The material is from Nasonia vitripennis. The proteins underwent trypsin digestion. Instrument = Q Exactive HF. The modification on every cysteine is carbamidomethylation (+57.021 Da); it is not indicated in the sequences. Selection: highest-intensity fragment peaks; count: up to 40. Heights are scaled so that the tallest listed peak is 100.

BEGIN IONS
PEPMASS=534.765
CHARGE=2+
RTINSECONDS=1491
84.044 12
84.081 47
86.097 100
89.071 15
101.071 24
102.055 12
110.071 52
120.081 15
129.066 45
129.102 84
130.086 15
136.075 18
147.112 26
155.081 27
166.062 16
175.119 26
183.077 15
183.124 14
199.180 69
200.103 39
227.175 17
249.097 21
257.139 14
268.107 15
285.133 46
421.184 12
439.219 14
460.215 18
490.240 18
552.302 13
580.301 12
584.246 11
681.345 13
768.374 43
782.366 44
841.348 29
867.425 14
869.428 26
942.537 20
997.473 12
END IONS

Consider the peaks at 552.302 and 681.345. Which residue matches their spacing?
Difference 129.043, in line with glutamate (E) (residue mass 129.043).

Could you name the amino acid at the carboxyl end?
Lysine, K.

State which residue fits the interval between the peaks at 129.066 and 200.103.
A gap of 71.037 fits alanine (A), residue mass 71.037.

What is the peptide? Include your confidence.
AGATSELYEK (confidence 99%)

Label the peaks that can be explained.
147.112 (y(1)) | 439.219 (y(3)) | 552.302 (y(4)) | 681.345 (y(5)) | 768.374 (y(6)) | 869.428 (y(7)) | 129.066 (b(2)) | 200.103 (b(3)) | 129.102 (y(1)-H2O) | 130.086 (y(1)-NH3) | 490.240 (y(9)-H2O 2+) | 101.071 (a(2)) | 84.044 (imm E-H2O) | 84.081 (imm K-NH3) | 86.097 (imm L/I) | 102.055 (imm E) | 136.075 (imm Y)

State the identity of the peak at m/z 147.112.
m/z 147.112 is identified as y(1), representing the last residue (K), charge 1+.